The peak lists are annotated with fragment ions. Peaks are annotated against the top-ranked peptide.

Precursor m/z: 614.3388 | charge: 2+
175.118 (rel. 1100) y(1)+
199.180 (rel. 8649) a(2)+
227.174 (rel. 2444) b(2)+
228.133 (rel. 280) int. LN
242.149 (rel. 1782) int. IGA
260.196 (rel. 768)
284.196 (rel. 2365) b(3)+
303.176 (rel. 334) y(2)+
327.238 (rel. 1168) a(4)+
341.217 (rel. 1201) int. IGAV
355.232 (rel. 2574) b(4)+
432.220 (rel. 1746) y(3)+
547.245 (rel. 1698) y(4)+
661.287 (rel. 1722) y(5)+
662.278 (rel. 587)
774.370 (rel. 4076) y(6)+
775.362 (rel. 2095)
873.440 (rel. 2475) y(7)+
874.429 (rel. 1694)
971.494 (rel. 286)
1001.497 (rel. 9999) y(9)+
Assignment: IIGAVLNDEQR (99%)
Mods: none
Theoretical neutral mass: 1226.6619 Da
Precursor error: +0.9 ppm
Order not fixed by the main ion series: none

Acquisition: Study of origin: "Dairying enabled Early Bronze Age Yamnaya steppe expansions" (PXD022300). Sample conditions: organism: Homo sapiens; material: dental calculus (ancient). Cleaved with trypsin. Instrument = Q Exactive HF.